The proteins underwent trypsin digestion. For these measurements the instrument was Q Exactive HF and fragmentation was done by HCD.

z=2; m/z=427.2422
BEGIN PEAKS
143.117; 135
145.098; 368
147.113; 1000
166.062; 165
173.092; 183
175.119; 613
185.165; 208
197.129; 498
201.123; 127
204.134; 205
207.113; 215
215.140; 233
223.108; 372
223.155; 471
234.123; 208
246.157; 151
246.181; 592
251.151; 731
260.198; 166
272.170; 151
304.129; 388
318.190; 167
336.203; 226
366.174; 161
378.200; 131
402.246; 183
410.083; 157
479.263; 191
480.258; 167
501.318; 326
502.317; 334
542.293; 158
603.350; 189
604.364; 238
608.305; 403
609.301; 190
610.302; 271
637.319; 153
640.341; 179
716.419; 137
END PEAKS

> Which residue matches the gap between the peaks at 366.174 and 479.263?
Spacing 113.089 -> leucine or isoleucine (L/I), residue mass 113.084.

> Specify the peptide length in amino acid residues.
Residues: 7.

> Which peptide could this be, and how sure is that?
HLDIEVK (confidence 0.98)

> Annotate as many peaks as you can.
y1 = 147.113 | y2 = 246.181 | y6 = 716.419 | b2 = 251.151 | b3 = 366.174 | b4 = 479.263 | b5 = 608.305 | a2 = 223.155

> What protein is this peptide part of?
Coiled-coil-helix-coiled-coil-helix domain containing 3 (CHCHD3, A0AAA9S6M2), residues 122 to 128.

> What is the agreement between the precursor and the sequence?
Error -0.8 ppm vs. calculated m/z 427.2425.